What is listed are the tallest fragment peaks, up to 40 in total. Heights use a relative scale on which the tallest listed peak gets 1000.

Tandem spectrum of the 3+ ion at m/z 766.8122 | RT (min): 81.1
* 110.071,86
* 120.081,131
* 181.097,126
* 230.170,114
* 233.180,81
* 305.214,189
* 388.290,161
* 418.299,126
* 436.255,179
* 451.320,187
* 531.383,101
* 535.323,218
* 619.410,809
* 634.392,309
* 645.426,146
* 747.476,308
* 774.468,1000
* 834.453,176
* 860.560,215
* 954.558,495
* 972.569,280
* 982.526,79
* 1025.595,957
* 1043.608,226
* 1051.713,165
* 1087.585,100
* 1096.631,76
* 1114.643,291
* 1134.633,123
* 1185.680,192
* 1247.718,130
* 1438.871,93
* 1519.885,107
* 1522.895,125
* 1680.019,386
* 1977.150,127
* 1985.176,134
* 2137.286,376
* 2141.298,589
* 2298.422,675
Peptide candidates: {"[TMTpro]-MVVLLC[Carbamidomethyl]NLK[TMTpro]PAK[TMTpro]": "99%"}
Modifications: a TMTpro tag on the N-terminus, carbamidomethylation on C6, a TMTpro tag on K9 and a TMTpro tag on K12; Chemical formula: C86[13C]21H187N19[15N]6O24S2; Mass error: -0.1 ppm; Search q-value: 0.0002; Precursor neutral mass: 2297.415 Da
Annotation: cleaved tag = 305.21, b1 = 436.26, y1 = 451.32, b2 = 535.32, y3 = 619.41, b3 = 634.39, b4 = 747.48, b5 = 860.56, y4 = 1051.71, b7 = 1134.63, b8 = 1247.72, y7 = 1438.87, b9 = 1680.02, precursor = 2298.42

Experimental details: The sample was obtained from Rattus norvegicus. Sample conditions: material: hippocampus; time: aged (70 weeks old at start); tmt mix: ethanol gavage and water gavage rats; fraction: 12. Digestion was done with trypsin. The instrument used was Q Exactive HF.